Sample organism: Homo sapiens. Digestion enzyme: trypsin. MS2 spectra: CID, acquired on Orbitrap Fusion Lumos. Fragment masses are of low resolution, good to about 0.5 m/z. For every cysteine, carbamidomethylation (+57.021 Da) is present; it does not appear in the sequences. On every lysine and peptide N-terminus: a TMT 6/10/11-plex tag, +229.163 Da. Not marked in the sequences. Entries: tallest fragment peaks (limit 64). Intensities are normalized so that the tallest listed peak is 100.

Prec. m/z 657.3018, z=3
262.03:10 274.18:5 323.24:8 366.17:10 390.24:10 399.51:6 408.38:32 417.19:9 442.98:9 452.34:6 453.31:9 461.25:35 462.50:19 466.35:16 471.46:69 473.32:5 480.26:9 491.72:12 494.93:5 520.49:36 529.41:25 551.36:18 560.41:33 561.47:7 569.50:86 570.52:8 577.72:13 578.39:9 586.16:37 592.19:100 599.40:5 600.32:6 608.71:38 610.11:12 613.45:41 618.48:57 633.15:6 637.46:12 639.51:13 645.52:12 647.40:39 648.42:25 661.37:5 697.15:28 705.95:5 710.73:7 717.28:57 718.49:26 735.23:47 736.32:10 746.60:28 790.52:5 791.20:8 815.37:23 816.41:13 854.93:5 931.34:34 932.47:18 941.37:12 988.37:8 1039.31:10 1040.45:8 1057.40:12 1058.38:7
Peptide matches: {"GPS[Phospho]PSPVGS[Phospho]PASVAQSR": "fairly confident", "GPSPS[Phospho]PVGS[Phospho]PASVAQSR": "doubtful"}
The peaks do not settle the modification site.
Modified residues: phosphorylation on S3 and phosphorylation on S9
Molecular formula: C74[13C]4H131N22[15N]O32P2
Theoretical neutral mass: 1968.8910 Da
Precursor error: -3.8 ppm
Matched intensity: 57%
Bond coverage: 10 of 16
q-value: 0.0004
Protein match: AT-rich interactive domain-containing protein 1A (ARID1A, O14497)
Species: Homo sapiens
Measured neutral mass: 1968.884 Da
Order taken from the database: G1-S3, P4-S5, P6-V7, P10-A11, S16-R17
Peak assignments for the leading candidate: 262.03 (y2), 390.24 (y3), 408.38 (y8^2), 442.98 (y9-H3PO4^2), 453.31 (b3-H3PO4), 461.25 (y4), 471.46 (y10-H3PO4^2), 491.72 (y9^2), 494.93 (b8^2), 520.49 (y10^2), 529.41 (b9-H3PO4^2), 551.36 (b3), 560.41 (y5), 561.47 (y5 isotope), 613.45 (b11-H3PO4^2), 618.48 (y12^2), 637.46 (b5-H3PO4), 647.40 (y6), 661.37 (y14-H3PO4^2), 705.95 (b12^2), 710.73 (y14^2), 717.28 (b5-H2O), 735.23 (b5), 736.32 (b5 isotope), 746.60 (b13-H2O^2), 791.20 (b14^2), 815.37 (y8), 816.41 (y8 isotope), 854.93 (b15^2), 931.34 (b7), 932.47 (b7 isotope), 988.37 (b8), 1039.31 (y10), 1040.45 (y10 isotope)